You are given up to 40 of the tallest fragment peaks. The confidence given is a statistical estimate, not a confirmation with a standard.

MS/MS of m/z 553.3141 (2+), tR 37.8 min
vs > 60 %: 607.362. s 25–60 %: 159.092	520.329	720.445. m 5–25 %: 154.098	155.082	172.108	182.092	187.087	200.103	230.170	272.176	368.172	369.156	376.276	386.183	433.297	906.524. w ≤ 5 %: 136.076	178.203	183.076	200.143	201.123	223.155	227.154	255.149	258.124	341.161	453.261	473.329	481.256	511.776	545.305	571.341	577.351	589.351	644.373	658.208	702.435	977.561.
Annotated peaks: 376.276 (y1) | 433.297 (y2) | 520.329 (y3) | 607.362 (y4) | 720.445 (y5) | 906.524 (y6) | 977.561 (y7) | 200.103 (b2) | 386.183 (b3) | 589.351 (y4-18) | 702.435 (y5-18) | 182.092 (b2-18) | 183.076 (b2-17) | 368.172 (b3-18) | 369.156 (b3-17) | 481.256 (b4-18) | 172.108 (a2) | 201.123 (int IS) | 258.124 (int AW) | 159.092 (imm W) | 230.170 (whole tag)
Candidate: QAWISSGK[TMT6plex]
ID confidence: very high
PTMs: a TMT 6/10/11-plex tag on K8
Chemical formula: C47[13C]4H81N12[15N]O14
Error: +0.5 ppm
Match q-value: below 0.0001
Neutral mass: 1104.614 Da
Order not fixed by the main ion series: none

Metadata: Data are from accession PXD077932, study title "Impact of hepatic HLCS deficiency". The specimen is from Mus musculus. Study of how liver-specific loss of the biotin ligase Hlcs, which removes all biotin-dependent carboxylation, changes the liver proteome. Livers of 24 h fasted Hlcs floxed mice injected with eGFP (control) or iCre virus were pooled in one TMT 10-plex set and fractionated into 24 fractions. Digest: trypsin. For these measurements the instrument was Orbitrap Fusion Lumos and fragmentation was done by HCD.